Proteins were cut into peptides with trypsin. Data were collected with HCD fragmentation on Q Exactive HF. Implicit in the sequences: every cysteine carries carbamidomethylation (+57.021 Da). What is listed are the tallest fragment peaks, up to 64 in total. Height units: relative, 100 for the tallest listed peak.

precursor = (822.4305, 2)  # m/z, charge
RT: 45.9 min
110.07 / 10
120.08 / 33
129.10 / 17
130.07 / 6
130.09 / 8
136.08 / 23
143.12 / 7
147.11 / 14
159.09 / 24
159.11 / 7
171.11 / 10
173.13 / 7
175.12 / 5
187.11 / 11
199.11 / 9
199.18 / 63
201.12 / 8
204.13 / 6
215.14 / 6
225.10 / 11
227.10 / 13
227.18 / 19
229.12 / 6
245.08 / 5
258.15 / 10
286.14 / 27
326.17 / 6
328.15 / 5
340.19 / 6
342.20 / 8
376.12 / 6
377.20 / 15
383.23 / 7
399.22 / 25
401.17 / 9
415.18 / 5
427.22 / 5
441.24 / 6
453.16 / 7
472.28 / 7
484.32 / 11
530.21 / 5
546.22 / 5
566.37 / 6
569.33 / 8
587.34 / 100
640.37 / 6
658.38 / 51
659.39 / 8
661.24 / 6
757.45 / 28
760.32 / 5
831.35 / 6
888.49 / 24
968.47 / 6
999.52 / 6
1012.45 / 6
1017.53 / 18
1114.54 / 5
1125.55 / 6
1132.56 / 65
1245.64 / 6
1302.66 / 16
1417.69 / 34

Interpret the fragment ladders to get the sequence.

Since the precursor at m/z 822.4305 has charge 2+, its neutral mass is 1642.846 Da.

Start at 19.018 (water plus a proton) and follow the y series from the C-terminus:
y1 147.11: +128.09 = K
y3 377.20: +230.09 = a gap that could be E + T, or M + V
y5 587.34: +210.14 = a gap that could be L/I + P
y6 658.38: +71.04 = A
y7 757.45: +99.07 = V
y8 888.49: +131.04 = M
y9 1017.53: +129.04 = E
y10 1132.56: +115.03 = D
y11 1245.64: +113.08 = L/I
y12 1302.66: +57.02 = G
y13 1417.69: +115.03 = D
From the end of the y ladder to the whole peptide (MH+): 226.16 = tentatively L/I + L/I

b ions, from the N-terminus, starting at a proton (1.007):
b2 227.18: +226.17 = tentatively L/I + L/I
b3 342.20: +115.02 = D
b4 399.22: +57.02 = G

Together the steps give {226.17}DGLDEMVA{210.14}{230.09}K, with each open stretch written as its mass. Read L as L or I.

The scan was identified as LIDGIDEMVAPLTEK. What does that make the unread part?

The gap of 226.17 is LI, calculated 226.168.
The gap of 210.14 is PL, calculated 210.137.
The gap of 230.09 is TE, calculated 230.090.
Whole peptide: calculated 1642.849 Da, measured 1642.846.

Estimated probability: 99%
Peaks accounted for:
147.11 y1
377.20 y3
587.34 y5
658.38 y6
757.45 y7
888.49 y8
1017.53 y9
1132.56 y10
1245.64 y11
1302.66 y12
1417.69 y13
227.18 b2
342.20 b3
399.22 b4
129.10 y1-H2O
130.09 y1-NH3
258.15 y2-H2O
472.28 y4-H2O
569.33 y5-H2O
640.37 y6-H2O
999.52 y9-H2O
1114.54 y10-H2O
968.47 b9-H2O
199.18 a2
143.12 int(GI-CO)
171.11 int(GI)
201.12 int(ID-CO)
215.14 int(LT)
229.12 int(ID)
245.08 int(DE)
286.14 int(IDG)
376.12 int(DEM)
383.23 int(APLT)
401.17 int(DGID)
415.18 int(GIDE)
441.24 int(PLTE)